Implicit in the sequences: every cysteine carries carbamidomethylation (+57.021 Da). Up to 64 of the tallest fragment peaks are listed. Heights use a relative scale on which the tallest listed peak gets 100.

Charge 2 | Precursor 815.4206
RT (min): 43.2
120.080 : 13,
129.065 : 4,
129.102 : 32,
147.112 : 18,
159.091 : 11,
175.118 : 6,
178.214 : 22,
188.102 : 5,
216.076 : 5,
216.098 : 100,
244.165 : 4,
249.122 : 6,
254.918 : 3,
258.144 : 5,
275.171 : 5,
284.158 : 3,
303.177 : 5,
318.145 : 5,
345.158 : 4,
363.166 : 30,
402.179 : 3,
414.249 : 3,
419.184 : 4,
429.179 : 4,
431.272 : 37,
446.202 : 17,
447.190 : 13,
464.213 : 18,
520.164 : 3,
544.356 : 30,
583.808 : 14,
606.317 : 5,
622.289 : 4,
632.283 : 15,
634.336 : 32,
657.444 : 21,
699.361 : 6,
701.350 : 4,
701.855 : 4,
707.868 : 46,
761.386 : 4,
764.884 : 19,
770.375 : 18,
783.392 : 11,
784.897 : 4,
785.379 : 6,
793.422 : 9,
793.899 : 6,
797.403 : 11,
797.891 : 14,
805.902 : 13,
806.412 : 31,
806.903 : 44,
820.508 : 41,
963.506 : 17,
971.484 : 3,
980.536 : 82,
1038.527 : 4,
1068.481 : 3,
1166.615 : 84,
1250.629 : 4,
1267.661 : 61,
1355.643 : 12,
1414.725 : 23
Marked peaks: Imm-F 120.080 | y(1)-18 129.102 | y(1) 147.112 | Imm-W 159.091 | a(2) 188.102 | b(2) 216.098 | int(FT) 249.122 | y(2)-17 258.144 | y(2) 275.171 | b(3)-18 345.158 | b(3) 363.166 | y(3)-17 414.249 | y(3) 431.272 | b(4)-18 446.202 | b(4)-17 447.190 | b(4) 464.213 | y(4) 544.356 | y(8)^2 583.808 | b(5)-18 632.283 | y(9)^2 634.336 | y(5) 657.444 | y(10)-17^2 699.361 | y(10)^2 707.868 | y(11)^2 764.884 | precursor-18^2 806.412 | precursor-17^2 806.903 | y(6) 820.508 | y(7)-17 963.506 | y(7) 980.536 | y(8) 1166.615 | y(9)-17 1250.629 | y(9) 1267.661 | b(10) 1355.643 | y(10) 1414.725
Likeliest peptide: TNFTWCYLLRQK
Estimated confidence: 90%
Modified residues: only the fixed ones; Molecular formula: C75H112N20O19S; Calculated monoisotopic mass: 1628.8133 Da; Precursor mass error: +8.2 ppm; Matched intensity: 82%; Precursor neutral mass: 1628.827 Da; Stretches of unproven order: none

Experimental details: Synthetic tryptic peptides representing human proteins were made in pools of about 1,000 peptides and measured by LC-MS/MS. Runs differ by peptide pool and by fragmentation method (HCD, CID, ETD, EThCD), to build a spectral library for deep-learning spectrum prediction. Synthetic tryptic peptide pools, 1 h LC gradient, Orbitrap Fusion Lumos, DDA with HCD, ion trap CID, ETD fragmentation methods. The sample: run type: standard; material: synthetic tryptic peptide pool. The method of fragmentation was HCD. Source: synthetic peptides.